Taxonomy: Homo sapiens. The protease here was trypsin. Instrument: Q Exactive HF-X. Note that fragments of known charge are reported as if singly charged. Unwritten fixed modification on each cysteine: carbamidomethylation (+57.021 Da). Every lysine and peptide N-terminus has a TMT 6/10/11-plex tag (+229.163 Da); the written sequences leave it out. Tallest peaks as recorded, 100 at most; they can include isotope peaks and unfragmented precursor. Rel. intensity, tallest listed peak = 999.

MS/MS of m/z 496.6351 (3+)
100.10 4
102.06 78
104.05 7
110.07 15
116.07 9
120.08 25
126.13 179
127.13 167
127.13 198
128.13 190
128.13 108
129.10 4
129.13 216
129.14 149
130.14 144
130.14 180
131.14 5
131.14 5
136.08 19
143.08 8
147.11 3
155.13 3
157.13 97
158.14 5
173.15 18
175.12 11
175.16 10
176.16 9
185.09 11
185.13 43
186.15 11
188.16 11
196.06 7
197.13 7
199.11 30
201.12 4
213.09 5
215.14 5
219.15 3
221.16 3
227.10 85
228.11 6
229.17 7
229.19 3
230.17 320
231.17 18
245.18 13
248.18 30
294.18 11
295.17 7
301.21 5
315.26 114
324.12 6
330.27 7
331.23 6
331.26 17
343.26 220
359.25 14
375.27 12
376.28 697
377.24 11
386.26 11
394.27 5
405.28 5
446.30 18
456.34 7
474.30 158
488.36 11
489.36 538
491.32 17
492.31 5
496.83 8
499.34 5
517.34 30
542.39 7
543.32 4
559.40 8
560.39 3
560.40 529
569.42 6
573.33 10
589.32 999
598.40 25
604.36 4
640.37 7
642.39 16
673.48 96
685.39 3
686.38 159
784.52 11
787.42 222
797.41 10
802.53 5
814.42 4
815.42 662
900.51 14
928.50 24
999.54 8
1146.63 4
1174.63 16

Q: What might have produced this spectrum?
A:
1. IMDPEIALK, probability 0.99

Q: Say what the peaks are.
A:
376.28	y1
489.36	y2
245.18	y2^2
560.40	y3
673.48	y4
802.53	y5
573.33	y8^2
343.26	b1
474.30	b2
589.32	b3
686.38	b4
815.42	b5
928.50	b6
999.54	b7
359.25	y1-NH3
542.39	y3-H2O
784.52	y5-H2O
797.41	b5-H2O
315.26	a1
446.30	a2
787.42	a5
900.51	a6
157.13	int IA-CO
185.09	int DP-CO
185.13	int IA
199.11	int PE-CO
213.09	int DP
227.10	int PE
102.06	imm. E
104.05	imm. M
230.17	intact tag
126.13	reporter ion
127.13	reporter ion
127.13	reporter ion
128.13	reporter ion
128.13	reporter ion
129.13	reporter ion
129.14	reporter ion
130.14	reporter ion
130.14	reporter ion
131.14	reporter ion
131.14	reporter ion
158.14	int IA-CO iso1
228.11	int PE iso1
231.17	intact tag iso1

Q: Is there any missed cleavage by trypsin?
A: None were missed.

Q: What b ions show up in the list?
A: b1, b2, b3, b4, b5, b6 and b7.